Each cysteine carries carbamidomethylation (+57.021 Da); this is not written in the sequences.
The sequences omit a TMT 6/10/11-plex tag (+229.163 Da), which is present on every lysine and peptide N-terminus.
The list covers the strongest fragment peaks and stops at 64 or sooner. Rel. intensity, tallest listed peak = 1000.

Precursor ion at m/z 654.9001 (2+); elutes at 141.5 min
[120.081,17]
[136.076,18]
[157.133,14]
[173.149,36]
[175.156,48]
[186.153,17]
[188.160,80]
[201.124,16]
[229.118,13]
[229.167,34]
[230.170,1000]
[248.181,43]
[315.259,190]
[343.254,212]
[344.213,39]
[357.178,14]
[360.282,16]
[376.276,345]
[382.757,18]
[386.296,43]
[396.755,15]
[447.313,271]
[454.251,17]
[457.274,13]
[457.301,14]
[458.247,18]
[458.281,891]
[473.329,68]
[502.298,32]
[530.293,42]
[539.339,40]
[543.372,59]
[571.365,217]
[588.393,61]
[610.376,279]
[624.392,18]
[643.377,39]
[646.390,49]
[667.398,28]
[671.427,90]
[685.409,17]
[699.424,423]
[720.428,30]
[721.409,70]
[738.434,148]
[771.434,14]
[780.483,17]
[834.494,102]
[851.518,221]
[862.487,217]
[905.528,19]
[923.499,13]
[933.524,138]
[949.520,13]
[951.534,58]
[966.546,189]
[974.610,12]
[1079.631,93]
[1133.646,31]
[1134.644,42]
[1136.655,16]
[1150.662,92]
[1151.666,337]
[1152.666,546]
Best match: LDLQYAK (99%)
Modified residues: only the fixed ones; Elemental formula: C55[13C]8H103N11[15N]2O16; Monoisotopic mass: 1307.7855 Da; Share of listed intensity explained: 71%; Cleavages seen: 6 of 6; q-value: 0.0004; Residues whose order the peaks leave open: none
Peaks accounted for:
* 376.276 = y1+
* 447.313 = y2+
* 610.376 = y3+
* 738.434 = y4+
* 851.518 = y5+
* 966.546 = y6+
* 343.254 = b1+
* 458.281 = b2+
* 571.365 = b3+
* 699.424 = b4+
* 862.487 = b5+
* 933.524 = b6+
* 720.428 = y4-H2O+
* 721.409 = y4-NH3+
* 834.494 = y5-NH3+
* 949.520 = y6-NH3+
* 315.259 = a1+
* 543.372 = a3+
* 671.427 = a4+
* 905.528 = a6+
* 646.390 = prec-NH3++
* 201.124 = DL-CO internal
* 229.118 = DL internal
* 357.178 = DLQ internal
* 136.076 = imm Y
* 230.170 = intact tag

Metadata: The sample under study is from Homo sapiens. Recorded for this sample: material: lung tissue; clinical group: never-smoker lung adenocarcinoma without EGFR or ALK alteration; extract: tryptic peptides, high-pH reversed-phase fraction, global proteome; fraction: 11. Digest: trypsin. For these measurements the instrument was Q Exactive and fragmentation was done by HCD.